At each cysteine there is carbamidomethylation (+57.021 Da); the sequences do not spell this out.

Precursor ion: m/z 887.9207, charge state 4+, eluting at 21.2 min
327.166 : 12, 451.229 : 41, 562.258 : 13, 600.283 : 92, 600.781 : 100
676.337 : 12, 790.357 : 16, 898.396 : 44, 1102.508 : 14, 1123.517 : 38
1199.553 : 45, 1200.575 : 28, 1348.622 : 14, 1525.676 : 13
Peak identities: int(PQT) 327.166; int(QPQP) 451.229; b10^2 562.258; y12^2 600.283; y12^2 13C 600.781; int(PQPQPQ) 676.337; y8 790.357; b8 898.396; y11 1102.508; b10 1123.517; y12 1199.553; b12 1348.622
Candidate: GDDRPQTQPQPQPQPQPQPQTPPSQGGGSGWNR (60%); other (40%)
Precursor neutral mass: 3547.654 Da

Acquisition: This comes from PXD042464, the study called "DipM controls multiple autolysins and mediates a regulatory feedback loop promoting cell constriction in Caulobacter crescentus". Species sampled: Caulobacter vibrioides. Peptides were generated by digestion with trypsin. Instrument: Q Exactive Plus; fragmentation: HCD.